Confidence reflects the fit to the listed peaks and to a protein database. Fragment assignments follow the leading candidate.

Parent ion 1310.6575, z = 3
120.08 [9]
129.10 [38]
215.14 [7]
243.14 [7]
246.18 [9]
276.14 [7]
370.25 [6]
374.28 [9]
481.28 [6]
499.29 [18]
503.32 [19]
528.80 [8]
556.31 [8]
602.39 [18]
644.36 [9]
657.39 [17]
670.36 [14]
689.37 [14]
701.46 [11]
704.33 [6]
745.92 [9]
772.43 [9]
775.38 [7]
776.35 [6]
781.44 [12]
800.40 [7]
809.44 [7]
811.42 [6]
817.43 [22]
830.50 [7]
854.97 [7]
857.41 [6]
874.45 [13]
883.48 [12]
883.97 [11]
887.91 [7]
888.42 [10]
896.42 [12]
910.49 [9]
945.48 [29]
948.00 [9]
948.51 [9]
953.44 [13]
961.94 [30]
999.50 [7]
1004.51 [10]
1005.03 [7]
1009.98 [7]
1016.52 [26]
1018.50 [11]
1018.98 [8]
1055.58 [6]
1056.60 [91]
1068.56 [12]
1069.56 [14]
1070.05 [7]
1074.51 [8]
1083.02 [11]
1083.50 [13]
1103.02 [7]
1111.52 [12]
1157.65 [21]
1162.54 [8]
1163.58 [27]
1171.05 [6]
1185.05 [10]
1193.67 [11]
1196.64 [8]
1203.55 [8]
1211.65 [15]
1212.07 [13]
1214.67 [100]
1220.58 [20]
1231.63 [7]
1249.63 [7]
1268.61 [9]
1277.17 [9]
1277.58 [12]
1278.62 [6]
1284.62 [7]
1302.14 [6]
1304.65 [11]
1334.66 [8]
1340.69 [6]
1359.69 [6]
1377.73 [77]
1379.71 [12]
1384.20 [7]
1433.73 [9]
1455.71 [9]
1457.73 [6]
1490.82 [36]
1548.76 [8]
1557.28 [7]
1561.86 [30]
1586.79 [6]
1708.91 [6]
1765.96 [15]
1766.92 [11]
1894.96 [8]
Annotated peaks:
y2 +VK: 246.18
y3 +K: 374.28
y4 +E: 503.32
y5 +V: 602.39
y6 +V: 701.46
y7 +E: 830.50
y9 +PE: 1056.60
y9 2+: 528.80
y10 +T: 1157.65
y11 +G: 1214.67
y12 +Y: 1377.73
y12 2+: 689.37
y13 +L: 1490.82
y13 2+: 745.92
y14 +A: 1561.86
y14 2+: 781.44
y15 +F: 1708.91
y15 2+: 854.97
y16 +G: 1765.96
y16 2+: 883.48
y17 2+ +E: 948.00
y19 2+ +ML: 1070.05
y25 2+: 1384.20
y26 2+ +F: 1457.73
y29 2+ +GAA: 1557.28
b4: 370.25
b5 +E: 499.29
b6 +G: 556.31
b7 +N: 670.36
b8 +F: 817.43
b9 +G: 874.45
b10 +A: 945.48
b11 +A: 1016.52
b12 +F: 1163.58
b14 +GN: 1334.66
b15 +V: 1433.73
b16 +D: 1548.76
b18 2+ +EN: 896.42
b19 2+ +M: 961.94
b20 2+ +L: 1018.50
b21 2+ +E: 1083.02
b22 2+ +G: 1111.52
b23 2+ +F: 1185.05
b24 2+ +A: 1220.58
y1-H2O: 129.10
y11-H2O: 1196.64
y14-H2O 2+: 772.43
b5-H2O: 481.28
b8-NH3: 800.40
b9-NH3: 857.41
b11-NH3: 999.50
b18-NH3 2+: 887.91
b19-NH3 2+: 953.44
b20-NH3 2+: 1009.98
b21-NH3 2+: 1074.51
b22-NH3 2+: 1103.02
b24-NH3 2+: 1212.07
b25-NH3 2+: 1268.61
prec-H2O 3+: 1304.65
int LE-CO: 215.14
int LE: 243.14
int FGA: 276.14
immonium F: 120.08
b18-NH3 2+ isotope: 888.42
Leading candidate: AGLKEGNFGAAFGNVDENMLEGFALYGTPEEVVEKVK
Match probability: 0.99
PTMs: none
Matched intensity: 77%
Backbone bonds with an ion: 29 of 36
Source protein: 5,10-methylenetetrahydromethanopterin reductase (mer, Q6M159)
Species: Methanococcus maripaludis
Observed mass: 3928.951 Da
Order taken from the database: A1-K4, G13-N14, E17-N18, P29-E30, V36-K37

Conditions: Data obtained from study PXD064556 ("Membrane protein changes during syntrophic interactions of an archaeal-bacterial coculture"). The study covers Nitratidesulfovibrio vulgaris str. Hildenborough and Methanococcus maripaludis S2. Sample details: material: whole cells; medium: CCMA medium, anaerobic, 37 °C; time: stationary phase. Protease for the digest: trypsin. These are HCD spectra acquired on Orbitrap Exploris 480.